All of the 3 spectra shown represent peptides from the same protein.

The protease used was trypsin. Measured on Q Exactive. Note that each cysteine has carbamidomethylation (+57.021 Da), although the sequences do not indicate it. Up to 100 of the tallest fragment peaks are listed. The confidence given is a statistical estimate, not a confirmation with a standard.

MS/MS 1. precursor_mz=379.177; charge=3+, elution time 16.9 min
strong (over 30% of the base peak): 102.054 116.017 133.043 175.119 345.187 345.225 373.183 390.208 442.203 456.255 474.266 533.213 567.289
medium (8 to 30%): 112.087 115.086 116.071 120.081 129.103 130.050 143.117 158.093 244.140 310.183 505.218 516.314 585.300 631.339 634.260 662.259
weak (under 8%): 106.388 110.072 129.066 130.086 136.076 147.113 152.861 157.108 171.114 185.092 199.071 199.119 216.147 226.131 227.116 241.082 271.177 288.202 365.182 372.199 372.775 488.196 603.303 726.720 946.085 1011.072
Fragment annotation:
m/z 102.054: imm. E
m/z 112.087: imm. R-NH3
m/z 133.043: imm. C(cam)
m/z 143.117: int. GL-CO
m/z 157.108: y1-H2O
m/z 158.093: y1-NH3
m/z 171.114: int. GL
m/z 175.119: y1
m/z 216.147: a2
m/z 226.131: b2-H2O
m/z 227.116: b2-NH3
m/z 244.140: b2
m/z 271.177: y2-NH3
m/z 288.202: y2
m/z 345.187: a3
m/z 345.225: y3
m/z 373.183: b3
m/z 456.255: y4-H2O
m/z 474.266: y4
m/z 505.218: a4
m/z 533.213: b4
m/z 585.300: y5-H2O
m/z 603.303: y5
m/z 634.260: a5
m/z 662.259: b5
Candidate peptides:
#1 RSECEEGLR (prob. 99%)

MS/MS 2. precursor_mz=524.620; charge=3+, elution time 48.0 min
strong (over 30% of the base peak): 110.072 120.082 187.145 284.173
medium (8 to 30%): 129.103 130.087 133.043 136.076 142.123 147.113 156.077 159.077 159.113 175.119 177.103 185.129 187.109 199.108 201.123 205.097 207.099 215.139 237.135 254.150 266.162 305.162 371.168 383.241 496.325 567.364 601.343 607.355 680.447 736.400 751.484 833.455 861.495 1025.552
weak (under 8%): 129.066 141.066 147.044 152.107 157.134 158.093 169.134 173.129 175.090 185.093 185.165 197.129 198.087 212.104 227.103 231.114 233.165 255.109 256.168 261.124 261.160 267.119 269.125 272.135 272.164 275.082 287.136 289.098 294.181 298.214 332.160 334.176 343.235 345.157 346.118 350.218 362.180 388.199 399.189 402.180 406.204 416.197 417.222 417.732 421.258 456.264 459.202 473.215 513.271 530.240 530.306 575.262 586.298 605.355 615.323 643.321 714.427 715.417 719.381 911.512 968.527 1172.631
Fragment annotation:
m/z 110.072: imm. H
m/z 120.082: imm. F
m/z 129.066: int. GA
m/z 129.103: y1-H2O
m/z 130.087: y1-NH3
m/z 133.043: imm. C(cam)
m/z 141.066: int. TG-H2O
m/z 147.113: y1
m/z 157.134: int. AI-CO
m/z 159.077: int. TG
m/z 177.103: int. GF-CO
m/z 185.129: int. AI
m/z 187.145: a2
m/z 197.129: b2-H2O
m/z 205.097: int. GF
m/z 215.139: b2
m/z 237.135: int. VH
m/z 254.150: b3-H2O
m/z 256.168: int. AIA
m/z 266.162: y2-H2O
m/z 272.164: b3
m/z 275.082: int. GGC
m/z 284.173: y2
m/z 287.136: int. TGAG
m/z 289.098: int. GCA
m/z 298.214: int. IAL
m/z 345.157: int. CAI
m/z 346.118: int. GGCA
m/z 350.218: int. LVH
m/z 383.241: y3
m/z 402.180: int. GCAI
m/z 416.197: int. CAIA
m/z 421.258: int. ALVH
m/z 456.264: y8²⁺
m/z 496.325: y4
m/z 567.364: y5
m/z 586.298: b7-H2O
m/z 615.323: y12²⁺
m/z 643.321: b8-H2O
m/z 680.447: y6
m/z 751.484: y7
m/z 911.512: y8
m/z 968.527: y9
m/z 1025.552: y10
m/z 1172.631: y11
Candidate peptides:
#1 ITGAGFGGCAIALVHK (prob. 99%)
Probably co-isolated: SVFLALQNR, charge 2, m/z 524.30; its peaks: y1 175.119, b2 187.109, b3 334.176, y3 417.222, y4 530.306, y5 601.343, y6 714.427, y7 861.495

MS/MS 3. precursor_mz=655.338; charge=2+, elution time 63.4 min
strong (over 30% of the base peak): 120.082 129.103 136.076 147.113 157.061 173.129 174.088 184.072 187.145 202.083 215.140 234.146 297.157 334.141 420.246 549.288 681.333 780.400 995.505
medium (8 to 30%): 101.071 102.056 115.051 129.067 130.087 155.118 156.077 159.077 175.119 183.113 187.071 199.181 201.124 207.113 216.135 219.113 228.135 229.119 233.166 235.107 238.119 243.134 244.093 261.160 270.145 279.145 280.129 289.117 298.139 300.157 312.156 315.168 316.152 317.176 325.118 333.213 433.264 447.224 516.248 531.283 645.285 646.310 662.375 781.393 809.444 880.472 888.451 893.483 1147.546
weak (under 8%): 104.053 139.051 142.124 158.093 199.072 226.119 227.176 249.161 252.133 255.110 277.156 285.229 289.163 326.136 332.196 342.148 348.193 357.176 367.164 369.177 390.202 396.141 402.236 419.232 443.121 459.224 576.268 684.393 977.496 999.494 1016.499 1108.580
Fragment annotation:
m/z 102.056: imm. E
m/z 120.082: imm. F
m/z 129.103: y1-H2O
m/z 130.087: y1-NH3
m/z 147.113: y1
m/z 174.088: a2
m/z 184.072: b2-H2O
m/z 202.083: b2
m/z 216.135: y2-H2O
m/z 234.146: y2
m/z 297.157: b3-H2O
m/z 298.139: b3-NH3
m/z 300.157: int. IDA
m/z 315.168: b3
m/z 316.152: int. SID
m/z 332.196: int. AFI
m/z 333.213: y3
m/z 334.141: int. DAF
m/z 390.202: int. FIE
m/z 402.236: y4-H2O
m/z 420.246: y4
m/z 447.224: int. IDAF
m/z 531.283: y5-H2O
m/z 549.288: y5
m/z 662.375: y6
m/z 809.444: y7
m/z 880.472: y8
m/z 977.496: y9-H2O
m/z 995.505: y9
m/z 1108.580: y10
Candidate peptides:
#1 NSIDAFIESVSK (prob. 99%)
Probably co-isolated: TIIIDGALNSAIVGQSAYR, charge 3, m/z 654.70; its peaks: y1 175.119, b2 215.140, y6 681.333, b7 684.393, y7 780.400, y8 893.483

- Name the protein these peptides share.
  Galactokinase (galK, A0A0B7GUW5, Treponema phagedenis).

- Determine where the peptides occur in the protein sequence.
  RSECEEGLR (245-253), ITGAGFGGCAIALVHK (353-368), NSIDAFIESVSK (369-380).

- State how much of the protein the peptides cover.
  Of 404 residues, they cover 37 (9%).